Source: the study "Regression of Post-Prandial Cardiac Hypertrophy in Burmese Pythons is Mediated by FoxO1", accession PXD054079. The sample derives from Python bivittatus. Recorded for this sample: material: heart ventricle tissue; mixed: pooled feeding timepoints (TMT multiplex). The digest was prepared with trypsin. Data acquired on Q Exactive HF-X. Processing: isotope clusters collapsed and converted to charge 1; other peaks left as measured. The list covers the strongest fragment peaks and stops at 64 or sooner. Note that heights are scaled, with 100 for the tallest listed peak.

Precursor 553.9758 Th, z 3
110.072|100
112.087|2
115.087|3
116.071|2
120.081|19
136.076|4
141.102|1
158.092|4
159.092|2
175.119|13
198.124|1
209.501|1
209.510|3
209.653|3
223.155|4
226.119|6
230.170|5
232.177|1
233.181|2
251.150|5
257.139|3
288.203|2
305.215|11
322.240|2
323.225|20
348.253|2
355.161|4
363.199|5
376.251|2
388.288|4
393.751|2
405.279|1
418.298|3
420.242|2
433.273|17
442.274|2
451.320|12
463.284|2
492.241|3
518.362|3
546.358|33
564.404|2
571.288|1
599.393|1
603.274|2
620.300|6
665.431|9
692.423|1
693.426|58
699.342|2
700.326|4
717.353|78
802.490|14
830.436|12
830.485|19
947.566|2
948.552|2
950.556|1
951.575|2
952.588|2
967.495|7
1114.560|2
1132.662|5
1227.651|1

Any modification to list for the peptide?
Yes. Present: a TMTpro tag on the N-terminus.

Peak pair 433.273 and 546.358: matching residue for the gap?
The two peaks differ by 113.085; this matches leucine or isoleucine (L/I), residue mass 113.084.

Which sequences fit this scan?
[TMTpro]-QLFHLPQETSR, probability 99%

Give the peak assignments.
110.072  H immonium
112.087  R-NH3 immonium
120.081  F immonium
158.092  y1-NH3
175.119  y1
198.124  int PQ-CO
223.155  int HL-CO
226.119  int PQ
251.150  int HL
305.215  tag ion
355.161  int PQE
363.199  y3
405.279  a1
433.273  b1
463.284  b5-H2O^2
492.241  y4
518.362  a2
546.358  b2
603.274  y5-NH3
620.300  y5
665.431  a3
693.426  b3
699.342  y6-H2O
700.326  y6-NH3
717.353  y6
802.490  a4
830.436  y7
830.485  b4
967.495  y8
1114.560  y9
1227.651  y10

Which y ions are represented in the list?
y1, y3, y4, y5, y6, y7, y8, y9 and y10.

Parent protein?
E3 SUMO-protein ligase RanBP2 (LOC103050703, A0A9F2QBW1), residues 461 to 471.

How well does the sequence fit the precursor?
Using the theoretical m/z of 553.9761, one obtains an error of -0.6 ppm.

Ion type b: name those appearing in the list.
b1, b2, b3 and b4.